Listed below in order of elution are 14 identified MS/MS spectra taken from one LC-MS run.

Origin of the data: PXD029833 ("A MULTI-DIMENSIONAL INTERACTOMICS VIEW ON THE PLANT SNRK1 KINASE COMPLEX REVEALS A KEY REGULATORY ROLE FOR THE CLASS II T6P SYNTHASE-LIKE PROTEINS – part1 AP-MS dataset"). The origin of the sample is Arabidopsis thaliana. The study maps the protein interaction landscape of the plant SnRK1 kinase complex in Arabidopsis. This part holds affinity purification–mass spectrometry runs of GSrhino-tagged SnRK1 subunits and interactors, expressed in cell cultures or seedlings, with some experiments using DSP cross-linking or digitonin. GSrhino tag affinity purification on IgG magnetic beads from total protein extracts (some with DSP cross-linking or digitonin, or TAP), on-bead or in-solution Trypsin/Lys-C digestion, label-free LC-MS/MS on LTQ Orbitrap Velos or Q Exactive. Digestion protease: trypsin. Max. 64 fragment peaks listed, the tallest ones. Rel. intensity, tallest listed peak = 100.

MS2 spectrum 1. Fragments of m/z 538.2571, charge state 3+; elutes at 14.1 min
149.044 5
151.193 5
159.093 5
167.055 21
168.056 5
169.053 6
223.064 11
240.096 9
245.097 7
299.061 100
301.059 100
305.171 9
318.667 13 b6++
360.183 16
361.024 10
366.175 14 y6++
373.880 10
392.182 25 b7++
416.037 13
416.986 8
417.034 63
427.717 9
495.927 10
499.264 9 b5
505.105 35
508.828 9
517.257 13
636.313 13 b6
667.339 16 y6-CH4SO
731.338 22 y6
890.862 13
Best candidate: VRDAGHM[Oxidation]VPM[Oxidation]DQPK (0.90)
Neutral mass: 1611.749 Da
Stretches of unproven order: V1-G5, P9-K14

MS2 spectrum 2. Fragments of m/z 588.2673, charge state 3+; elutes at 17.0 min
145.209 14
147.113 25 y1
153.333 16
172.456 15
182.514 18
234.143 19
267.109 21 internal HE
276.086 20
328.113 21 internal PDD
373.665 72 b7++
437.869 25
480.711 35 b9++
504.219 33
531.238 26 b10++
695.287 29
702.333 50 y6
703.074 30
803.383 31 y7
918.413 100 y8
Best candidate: VDHEAHGVDTPDDVEK (0.90)
Neutral mass: 1761.780 Da
Stretches of unproven order: V1-G7, P11-E15

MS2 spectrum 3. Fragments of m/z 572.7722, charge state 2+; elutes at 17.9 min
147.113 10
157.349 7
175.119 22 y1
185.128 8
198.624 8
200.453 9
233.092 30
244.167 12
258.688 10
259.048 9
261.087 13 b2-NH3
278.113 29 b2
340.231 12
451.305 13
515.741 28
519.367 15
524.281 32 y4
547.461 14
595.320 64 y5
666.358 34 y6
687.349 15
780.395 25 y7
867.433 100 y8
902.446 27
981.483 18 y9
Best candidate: YNSNAASVYR (0.99)
Neutral mass: 1143.530 Da
Stretches of unproven order: S7-Y9

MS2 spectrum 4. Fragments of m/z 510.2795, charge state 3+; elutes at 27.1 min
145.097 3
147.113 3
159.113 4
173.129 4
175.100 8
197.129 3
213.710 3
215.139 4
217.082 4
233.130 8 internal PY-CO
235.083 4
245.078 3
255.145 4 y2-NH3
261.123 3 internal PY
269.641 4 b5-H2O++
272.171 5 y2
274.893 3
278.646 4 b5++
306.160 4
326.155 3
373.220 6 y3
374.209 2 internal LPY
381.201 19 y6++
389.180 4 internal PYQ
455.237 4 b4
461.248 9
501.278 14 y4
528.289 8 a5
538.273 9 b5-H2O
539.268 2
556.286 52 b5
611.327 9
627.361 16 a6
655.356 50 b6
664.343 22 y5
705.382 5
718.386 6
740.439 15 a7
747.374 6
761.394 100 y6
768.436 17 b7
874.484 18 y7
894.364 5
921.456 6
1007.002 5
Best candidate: RPSNTVLPYQTPR (0.99)
Species: Arabidopsis thaliana
Neutral mass: 1527.817 Da
Stretches of unproven order: R1-N4, P12-R13

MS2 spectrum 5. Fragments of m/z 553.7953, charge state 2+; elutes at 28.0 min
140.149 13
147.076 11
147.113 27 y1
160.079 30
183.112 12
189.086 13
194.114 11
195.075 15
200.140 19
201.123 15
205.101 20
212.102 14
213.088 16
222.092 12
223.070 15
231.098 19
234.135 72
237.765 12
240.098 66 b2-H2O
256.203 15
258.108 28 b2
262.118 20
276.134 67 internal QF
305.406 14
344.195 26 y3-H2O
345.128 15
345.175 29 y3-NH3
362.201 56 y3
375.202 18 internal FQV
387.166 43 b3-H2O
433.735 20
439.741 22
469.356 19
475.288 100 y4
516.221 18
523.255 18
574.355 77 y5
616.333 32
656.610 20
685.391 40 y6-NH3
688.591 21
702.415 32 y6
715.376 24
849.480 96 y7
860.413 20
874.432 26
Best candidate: EQFQVLQSK (0.99)
Neutral mass: 1105.576 Da
Stretches of unproven order: E1-Q2, Q7-S8

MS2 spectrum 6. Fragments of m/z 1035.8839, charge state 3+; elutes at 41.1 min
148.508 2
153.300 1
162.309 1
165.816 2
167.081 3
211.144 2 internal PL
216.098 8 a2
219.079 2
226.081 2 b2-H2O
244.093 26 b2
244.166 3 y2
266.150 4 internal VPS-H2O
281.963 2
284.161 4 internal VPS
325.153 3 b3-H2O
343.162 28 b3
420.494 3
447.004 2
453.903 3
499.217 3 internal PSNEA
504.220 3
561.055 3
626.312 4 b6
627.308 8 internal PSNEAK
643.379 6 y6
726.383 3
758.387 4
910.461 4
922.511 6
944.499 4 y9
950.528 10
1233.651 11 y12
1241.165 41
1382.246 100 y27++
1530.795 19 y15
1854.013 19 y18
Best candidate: NEVPSVPSNEAKPLLPSLSTTSVDVSVNPK (0.90)
Neutral mass: 3104.630 Da
Stretches of unproven order: N1-E2, P4-V6, P7-K12, P13-L15, P16-L18, S19-T21, S22-D24, V25-N28, P29-K30

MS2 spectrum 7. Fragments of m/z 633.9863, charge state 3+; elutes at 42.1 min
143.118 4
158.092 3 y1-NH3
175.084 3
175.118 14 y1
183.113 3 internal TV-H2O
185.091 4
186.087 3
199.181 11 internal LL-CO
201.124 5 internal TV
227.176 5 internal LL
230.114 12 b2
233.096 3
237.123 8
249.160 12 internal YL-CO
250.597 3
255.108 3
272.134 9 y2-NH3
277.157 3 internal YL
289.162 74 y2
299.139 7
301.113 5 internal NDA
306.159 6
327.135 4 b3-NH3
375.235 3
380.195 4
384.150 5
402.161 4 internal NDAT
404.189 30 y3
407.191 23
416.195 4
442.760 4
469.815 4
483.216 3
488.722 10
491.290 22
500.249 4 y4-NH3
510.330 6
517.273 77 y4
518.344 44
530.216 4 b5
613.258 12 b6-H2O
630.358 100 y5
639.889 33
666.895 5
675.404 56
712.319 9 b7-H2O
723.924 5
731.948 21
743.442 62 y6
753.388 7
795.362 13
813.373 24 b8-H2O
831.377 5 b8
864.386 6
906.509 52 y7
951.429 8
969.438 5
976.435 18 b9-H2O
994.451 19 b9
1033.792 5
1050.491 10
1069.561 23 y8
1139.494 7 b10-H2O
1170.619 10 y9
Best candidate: TQNDATVTYYLLLDNR (0.99)
Neutral mass: 1898.937 Da
Stretches of unproven order: T1-Q2, N3-A5, T6-V7

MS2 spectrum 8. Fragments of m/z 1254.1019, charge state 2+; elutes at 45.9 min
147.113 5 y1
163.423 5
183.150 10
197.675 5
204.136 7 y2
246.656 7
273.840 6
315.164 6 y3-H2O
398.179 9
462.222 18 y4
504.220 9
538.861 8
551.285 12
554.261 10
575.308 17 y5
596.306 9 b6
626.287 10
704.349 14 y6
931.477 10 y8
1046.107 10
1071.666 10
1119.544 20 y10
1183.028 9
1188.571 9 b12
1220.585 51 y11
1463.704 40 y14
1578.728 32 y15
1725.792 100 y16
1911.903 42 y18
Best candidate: DVNGPISVFDGSVTGMNLELEEGK (0.99)
Neutral mass: 2506.189 Da
Stretches of unproven order: D1-I6, S7-V8, G11-S12, G15-M16, N17-L18

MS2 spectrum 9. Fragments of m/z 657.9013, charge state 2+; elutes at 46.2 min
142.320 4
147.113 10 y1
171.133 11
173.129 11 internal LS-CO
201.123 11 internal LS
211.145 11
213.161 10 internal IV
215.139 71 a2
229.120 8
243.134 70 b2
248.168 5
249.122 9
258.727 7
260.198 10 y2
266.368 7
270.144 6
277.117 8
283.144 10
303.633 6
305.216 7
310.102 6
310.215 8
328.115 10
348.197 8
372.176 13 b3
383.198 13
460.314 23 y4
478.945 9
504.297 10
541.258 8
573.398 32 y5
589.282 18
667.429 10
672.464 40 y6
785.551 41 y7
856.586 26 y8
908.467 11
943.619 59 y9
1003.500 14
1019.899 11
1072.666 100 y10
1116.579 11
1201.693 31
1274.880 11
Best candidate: IEESAIVLSLLK (0.99)
Neutral mass: 1313.788 Da
Stretches of unproven order: I1-E2, S9-L10

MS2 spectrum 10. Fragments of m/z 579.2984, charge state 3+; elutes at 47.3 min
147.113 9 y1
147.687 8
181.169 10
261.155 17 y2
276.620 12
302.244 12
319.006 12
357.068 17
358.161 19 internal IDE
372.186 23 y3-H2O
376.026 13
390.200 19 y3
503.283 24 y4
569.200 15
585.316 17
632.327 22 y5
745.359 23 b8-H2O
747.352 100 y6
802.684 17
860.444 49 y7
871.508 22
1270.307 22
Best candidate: GSFTEAVALIDEIENK (0.90)
Neutral mass: 1734.873 Da
Stretches of unproven order: G1-L9

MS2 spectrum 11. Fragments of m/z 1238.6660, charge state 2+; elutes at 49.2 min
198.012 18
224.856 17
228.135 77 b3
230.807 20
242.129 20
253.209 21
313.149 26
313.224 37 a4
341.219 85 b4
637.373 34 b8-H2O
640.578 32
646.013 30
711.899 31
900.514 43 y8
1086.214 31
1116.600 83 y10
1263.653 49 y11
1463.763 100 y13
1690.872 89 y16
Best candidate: AGVLVGTGMGGLTVFSEGVQNLIEK (0.90)
Neutral mass: 2475.317 Da
Stretches of unproven order: A1-V3, V5-M9, G10-L12, T13-V14, S16-E17, G18-K25

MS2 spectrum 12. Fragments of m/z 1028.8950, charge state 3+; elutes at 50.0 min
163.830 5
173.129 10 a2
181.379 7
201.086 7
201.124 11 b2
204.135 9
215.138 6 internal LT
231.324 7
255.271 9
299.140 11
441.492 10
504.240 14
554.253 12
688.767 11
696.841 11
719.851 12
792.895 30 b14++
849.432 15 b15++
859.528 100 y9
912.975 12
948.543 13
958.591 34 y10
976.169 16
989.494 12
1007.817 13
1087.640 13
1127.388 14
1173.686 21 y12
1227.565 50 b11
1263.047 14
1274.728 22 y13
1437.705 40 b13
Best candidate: TVEEFQEGHVAPIFLLTSQVGGLGLTLTK (0.90)
Neutral mass: 3083.663 Da
Stretches of unproven order: T1-V2, E3-A11, P12-I13, S18-Q19, G21-K29

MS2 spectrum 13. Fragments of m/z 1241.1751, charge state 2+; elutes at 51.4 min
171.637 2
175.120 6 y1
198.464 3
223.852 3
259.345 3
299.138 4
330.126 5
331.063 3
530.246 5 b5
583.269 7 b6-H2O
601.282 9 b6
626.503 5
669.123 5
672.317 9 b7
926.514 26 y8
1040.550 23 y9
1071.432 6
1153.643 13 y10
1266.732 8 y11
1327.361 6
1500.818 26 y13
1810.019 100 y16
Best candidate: SLEEAAAPLVSFLLNPNAVQELR (0.90)
Species: Arabidopsis thaliana
Neutral mass: 2480.336 Da
Stretches of unproven order: S1-A5, P8-V10, S11-F12, P16-L22

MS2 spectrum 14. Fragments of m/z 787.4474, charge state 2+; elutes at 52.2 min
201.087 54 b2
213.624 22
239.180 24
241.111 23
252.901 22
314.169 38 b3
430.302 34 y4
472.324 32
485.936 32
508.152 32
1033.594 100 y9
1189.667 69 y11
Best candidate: AELAGVFDEVLGLLK (0.90)
Neutral mass: 1572.880 Da
Stretches of unproven order: A1-E2, G5-V6, F7-L11, G12-K15